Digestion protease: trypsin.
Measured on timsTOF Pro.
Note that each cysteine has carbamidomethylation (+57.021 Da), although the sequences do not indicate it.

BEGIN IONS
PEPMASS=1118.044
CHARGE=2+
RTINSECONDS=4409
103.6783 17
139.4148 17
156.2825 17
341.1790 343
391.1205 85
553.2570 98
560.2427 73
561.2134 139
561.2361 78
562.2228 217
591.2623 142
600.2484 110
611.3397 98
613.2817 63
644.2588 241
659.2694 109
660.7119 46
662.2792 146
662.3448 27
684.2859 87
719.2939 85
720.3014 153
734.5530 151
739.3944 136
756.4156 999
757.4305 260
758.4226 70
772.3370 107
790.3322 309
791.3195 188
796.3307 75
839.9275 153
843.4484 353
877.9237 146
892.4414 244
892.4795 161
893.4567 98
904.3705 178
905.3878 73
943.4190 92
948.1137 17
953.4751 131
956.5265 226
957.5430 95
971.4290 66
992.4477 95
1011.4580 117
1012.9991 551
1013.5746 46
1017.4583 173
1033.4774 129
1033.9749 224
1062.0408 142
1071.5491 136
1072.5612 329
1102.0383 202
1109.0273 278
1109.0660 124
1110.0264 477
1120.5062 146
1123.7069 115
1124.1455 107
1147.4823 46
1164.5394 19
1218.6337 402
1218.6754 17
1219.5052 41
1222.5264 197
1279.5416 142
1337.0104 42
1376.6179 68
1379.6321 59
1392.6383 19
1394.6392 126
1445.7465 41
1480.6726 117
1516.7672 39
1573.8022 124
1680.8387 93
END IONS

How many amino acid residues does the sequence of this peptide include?
It has 21 residues.

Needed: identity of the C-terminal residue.
That is lysine (K).

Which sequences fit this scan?
AVCTETGANLFDLSPDNLLGK
Reliability: 99%

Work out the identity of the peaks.
- y7, 756.4156
- y8, 843.4484
- y9, 956.5265
- y10, 1071.5491
- y11, 1218.6337
- y13, 1445.7465
- y14, 1516.7672
- y15, 1573.8022
- b5, 561.2361
- b6, 662.2792
- b7, 719.2939
- b8, 790.3322
- b9, 904.3705
- b10, 1017.4583
- b11, 1164.5394
- b12, 1279.5416
- b13, 1392.6383
- y7-NH3, 739.3944
- y17-H2O²⁺, 893.4567
- b6-H2O, 644.2588
- b8-H2O, 772.3370
- b11-NH3, 1147.4823
- parent-H2O²⁺, 1109.0273

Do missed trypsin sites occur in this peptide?
It has none.

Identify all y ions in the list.
y7, y8, y9, y10, y11, y13, y14 and y15.

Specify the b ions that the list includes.
b5, b6, b7, b8, b9, b10, b11, b12 and b13.

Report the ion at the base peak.
At m/z 756.4156: y7, corresponding to the last 7 residues (PDNLLGK), charge 1+.